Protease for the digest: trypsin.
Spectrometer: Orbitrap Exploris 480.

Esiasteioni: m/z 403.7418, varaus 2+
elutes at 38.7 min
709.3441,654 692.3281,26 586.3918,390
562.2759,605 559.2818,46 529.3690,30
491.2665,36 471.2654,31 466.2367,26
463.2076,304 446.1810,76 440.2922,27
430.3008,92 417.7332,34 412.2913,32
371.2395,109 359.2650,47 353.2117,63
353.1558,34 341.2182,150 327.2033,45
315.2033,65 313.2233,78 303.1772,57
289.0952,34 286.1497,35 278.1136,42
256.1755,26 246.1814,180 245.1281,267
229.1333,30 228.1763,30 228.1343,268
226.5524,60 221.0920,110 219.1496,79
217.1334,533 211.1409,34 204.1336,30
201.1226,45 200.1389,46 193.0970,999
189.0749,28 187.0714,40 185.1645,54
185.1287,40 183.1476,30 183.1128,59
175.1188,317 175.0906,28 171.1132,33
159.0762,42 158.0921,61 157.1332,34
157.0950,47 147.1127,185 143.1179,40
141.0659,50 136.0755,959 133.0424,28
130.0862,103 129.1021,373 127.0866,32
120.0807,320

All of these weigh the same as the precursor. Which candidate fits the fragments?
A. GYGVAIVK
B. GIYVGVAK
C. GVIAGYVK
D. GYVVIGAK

Result: A, GYGVAIVK. b and y ion matches: 8 for A, 2 for B, 4 for C and 3 for D.

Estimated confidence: 99%
Peaks accounted for: {"a2": 193.0970, "Y immonium": 136.0755, "y6": 586.3918, "y1-H2O": 129.1021, "int. GVA": 228.1343, "y1": 147.1127, "y2": 246.1814, "int. GVAI": 341.2182, "b2": 221.0920, "y1-NH3": 130.0862, "y4": 430.3008, "y3": 359.2650, "b3": 278.1136, "y4-H2O": 412.2913, "y5": 529.3690}